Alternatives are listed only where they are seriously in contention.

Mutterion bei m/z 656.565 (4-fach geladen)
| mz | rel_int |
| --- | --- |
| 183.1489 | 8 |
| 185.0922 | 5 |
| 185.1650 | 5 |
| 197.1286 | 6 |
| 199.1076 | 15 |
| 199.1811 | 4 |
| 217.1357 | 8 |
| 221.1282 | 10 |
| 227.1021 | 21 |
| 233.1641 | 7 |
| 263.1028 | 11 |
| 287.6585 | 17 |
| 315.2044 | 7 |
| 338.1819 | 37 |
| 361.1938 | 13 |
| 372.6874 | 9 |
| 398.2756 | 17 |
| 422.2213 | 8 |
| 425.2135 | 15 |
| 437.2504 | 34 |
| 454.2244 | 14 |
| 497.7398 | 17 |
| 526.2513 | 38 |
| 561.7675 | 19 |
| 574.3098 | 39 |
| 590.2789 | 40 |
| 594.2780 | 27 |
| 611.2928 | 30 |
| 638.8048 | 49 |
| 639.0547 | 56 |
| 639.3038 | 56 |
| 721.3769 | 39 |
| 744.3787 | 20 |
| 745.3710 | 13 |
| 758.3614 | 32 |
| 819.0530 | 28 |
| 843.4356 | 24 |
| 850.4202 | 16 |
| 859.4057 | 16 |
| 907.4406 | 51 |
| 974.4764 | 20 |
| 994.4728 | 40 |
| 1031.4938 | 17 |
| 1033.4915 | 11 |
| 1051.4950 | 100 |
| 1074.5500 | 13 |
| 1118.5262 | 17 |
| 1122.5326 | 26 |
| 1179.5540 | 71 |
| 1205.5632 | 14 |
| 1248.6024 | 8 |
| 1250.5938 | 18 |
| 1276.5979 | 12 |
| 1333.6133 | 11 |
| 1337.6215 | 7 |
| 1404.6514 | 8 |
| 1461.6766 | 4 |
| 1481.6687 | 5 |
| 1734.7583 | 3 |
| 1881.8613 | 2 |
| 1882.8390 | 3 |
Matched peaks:
338.1819  y2
437.2504  y3
574.3098  y4
287.6585  y4++
721.3769  y5
361.1938  y5++
850.4202  y6
907.4406  y7
454.2244  y7++
994.4728  y8
497.7398  y8++
1051.4950  y9
526.2513  y9++
1122.5326  y10
561.7675  y10++
1179.5540  y11
590.2789  y11++
1250.5938  y12
1337.6215  y13
1481.6687  y15
819.0530  y23+++
1276.5979  y24++
638.8048  y24++++
1033.4915  y9-H2O
199.1076  internal PE-CO
227.1021  internal PE
639.0547  y24++++ isotope
639.3038  y24++++ 2nd isotope
Candidate: APPEFVRDVMGSSAGAGSGEFHVYR, 0.99
Molecular formula: C115H171N33O36S
Matched intensity: 69%
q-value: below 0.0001
Residues the ladder does not order: P3-M10, G11-S12, Y24-R25

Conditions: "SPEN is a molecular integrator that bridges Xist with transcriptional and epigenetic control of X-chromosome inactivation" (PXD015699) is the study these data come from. The sample under study is from Mus musculus. Recorded for this sample: material: nuclear extract; extract: GFP-trap immunoprecipitate. Digested with trypsin. The fragmentation method was HCD, and the measurements were made on Q Exactive HF-X.